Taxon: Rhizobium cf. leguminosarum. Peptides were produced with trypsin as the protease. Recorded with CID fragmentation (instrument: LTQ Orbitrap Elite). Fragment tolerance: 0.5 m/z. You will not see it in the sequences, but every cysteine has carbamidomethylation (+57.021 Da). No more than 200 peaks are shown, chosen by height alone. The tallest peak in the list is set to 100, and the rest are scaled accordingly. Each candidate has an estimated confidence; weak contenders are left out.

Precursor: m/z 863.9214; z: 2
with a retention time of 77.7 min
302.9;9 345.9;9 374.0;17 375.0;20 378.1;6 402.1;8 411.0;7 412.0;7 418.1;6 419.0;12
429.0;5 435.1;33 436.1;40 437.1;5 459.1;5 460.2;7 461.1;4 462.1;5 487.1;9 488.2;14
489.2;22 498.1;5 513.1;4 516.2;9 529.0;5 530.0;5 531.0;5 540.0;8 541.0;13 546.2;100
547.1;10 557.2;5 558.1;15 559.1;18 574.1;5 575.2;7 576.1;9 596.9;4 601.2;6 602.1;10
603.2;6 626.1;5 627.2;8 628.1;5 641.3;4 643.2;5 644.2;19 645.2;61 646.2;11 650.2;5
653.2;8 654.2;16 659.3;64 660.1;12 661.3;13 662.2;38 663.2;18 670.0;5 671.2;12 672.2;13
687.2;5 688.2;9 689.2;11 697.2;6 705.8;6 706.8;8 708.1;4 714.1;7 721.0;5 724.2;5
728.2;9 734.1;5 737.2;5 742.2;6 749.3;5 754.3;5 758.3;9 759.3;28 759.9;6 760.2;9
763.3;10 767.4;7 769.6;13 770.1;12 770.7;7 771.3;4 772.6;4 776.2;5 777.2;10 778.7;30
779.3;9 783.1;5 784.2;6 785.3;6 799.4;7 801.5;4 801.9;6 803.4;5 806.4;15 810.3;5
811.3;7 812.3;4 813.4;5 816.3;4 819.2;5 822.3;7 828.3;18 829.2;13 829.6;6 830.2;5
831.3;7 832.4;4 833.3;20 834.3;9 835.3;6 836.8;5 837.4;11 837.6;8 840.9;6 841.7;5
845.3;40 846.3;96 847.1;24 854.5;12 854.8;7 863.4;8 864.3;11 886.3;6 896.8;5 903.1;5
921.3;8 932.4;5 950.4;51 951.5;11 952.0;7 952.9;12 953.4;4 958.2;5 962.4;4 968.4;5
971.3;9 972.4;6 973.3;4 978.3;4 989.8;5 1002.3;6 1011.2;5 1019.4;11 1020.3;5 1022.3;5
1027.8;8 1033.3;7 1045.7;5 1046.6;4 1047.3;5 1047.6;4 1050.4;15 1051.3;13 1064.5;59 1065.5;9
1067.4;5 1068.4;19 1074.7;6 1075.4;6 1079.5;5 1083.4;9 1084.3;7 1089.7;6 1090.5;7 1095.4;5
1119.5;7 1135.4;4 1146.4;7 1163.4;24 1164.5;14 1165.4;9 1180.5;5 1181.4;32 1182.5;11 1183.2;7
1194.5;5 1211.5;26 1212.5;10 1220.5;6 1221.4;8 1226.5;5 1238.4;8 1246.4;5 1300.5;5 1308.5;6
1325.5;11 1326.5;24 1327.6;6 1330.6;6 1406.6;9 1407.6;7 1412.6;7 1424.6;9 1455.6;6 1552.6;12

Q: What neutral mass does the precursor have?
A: Take the m/z, subtract 1.00728, multiply what remains by 2, and you get 1725.828 Da.

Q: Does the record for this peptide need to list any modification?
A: No, none to report.

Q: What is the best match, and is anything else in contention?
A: GITEDFNSGFLGSVQR (confidence 99%)

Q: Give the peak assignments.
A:
- 302.9: y2
- 402.1: y3
- 488.2: a5
- 489.2: y4
- 498.1: b5-H2O
- 516.2: b5
- 546.2: y5
- 547.1: y5+i
- 641.3: y6-H2O
- 645.2: b6-H2O
- 646.2: b6-H2O+i
- 659.3: y6
- 660.1: y6+i
- 663.2: b6
- 728.2: y13²⁺
- 749.3: a7
- 759.3: b7-H2O
- 777.2: b7
- 806.4: y7
- 846.3: b8-H2O
- 847.1: b8-H2O+i
- 921.3: b9
- 932.4: y9-H2O
- 950.4: y9
- 951.5: y9+i
- 1050.4: b10-H2O
- 1064.5: y10
- 1065.5: y10+i
- 1068.4: b10
- 1163.4: b11-H2O
- 1181.4: b11
- 1182.5: b11+i
- 1194.5: y11-NH3
- 1211.5: y11
- 1212.5: y11+i
- 1220.5: b12-H2O
- 1221.4: b12-NH3
- 1238.4: b12
- 1325.5: b13
- 1326.5: y12
- 1327.6: y12+i
- 1406.6: b14-H2O
- 1424.6: b14
- 1455.6: y13
- 1552.6: b15

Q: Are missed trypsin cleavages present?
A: No.

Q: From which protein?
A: Nucleoside triphosphate pyrophosphohydrolase (A4A59_23720, A0A154IGY0, Rhizobium leguminosarum), residues 137 to 152; it is shared, with other genes numbering 11.

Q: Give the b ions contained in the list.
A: b5, b6, b7, b9, b10, b11, b12, b13, b14 and b15.

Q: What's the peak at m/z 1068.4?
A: The ion b10 accounts for m/z 1068.4: the first 10 residues (GITEDFNSGF), charge 1+.